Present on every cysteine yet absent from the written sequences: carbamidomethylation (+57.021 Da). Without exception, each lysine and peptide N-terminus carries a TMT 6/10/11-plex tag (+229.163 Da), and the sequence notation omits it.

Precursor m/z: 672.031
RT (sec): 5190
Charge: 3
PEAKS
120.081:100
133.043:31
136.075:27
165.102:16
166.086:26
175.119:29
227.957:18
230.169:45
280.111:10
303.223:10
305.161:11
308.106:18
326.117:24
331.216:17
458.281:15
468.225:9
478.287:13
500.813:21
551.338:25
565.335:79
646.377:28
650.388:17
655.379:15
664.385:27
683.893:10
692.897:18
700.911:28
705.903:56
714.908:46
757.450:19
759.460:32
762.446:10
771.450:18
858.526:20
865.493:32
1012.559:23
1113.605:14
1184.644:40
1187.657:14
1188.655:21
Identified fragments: y1+ +F = 166.086; y2+ +C = 326.117; b2+ +ID = 458.281; b5++ +ANK = 500.813; b6++ +E = 565.335; b8++ +PT = 664.385; b9++ +T = 714.908; b10++ +L = 771.450; y2-H2O+ = 308.106; b8-H2O++ = 655.379; b9-H2O++ = 705.903; b10-H2O++ = 762.446; imm F = 120.081; imm C(cam) = 133.043; whole tag = 230.169
Peptide: IDANKEPTTLFCF (99%)
Mods: only the fixed ones | Molecular formula: C86[13C]8H146N18[15N]2O26S | Theoretical neutral mass: 2013.0647 Da | Share of listed intensity explained: 52% | Cleavages seen: 8 of 12 | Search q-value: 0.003 | Protein: Clathrin heavy chain (Chc, P29742) | Protein positions: 206-218 | Protein's organism: Drosophila melanogaster | Termini: one end was not made by the enzyme | Stretches of unproven order: I1-D2, A3-K5, P7-T8

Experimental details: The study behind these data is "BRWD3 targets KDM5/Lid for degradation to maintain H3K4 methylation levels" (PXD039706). Material from Drosophila melanogaster was analysed. Sample conditions: material: embryos; time: 18-24 h after egg laying; extract: anti-HA immunoprecipitation; mixed conditions: BRWD3-HA IP and Oregon-R control IP, 3 replicates each. Digestion was done with trypsin. Setup: Orbitrap Fusion, HCD.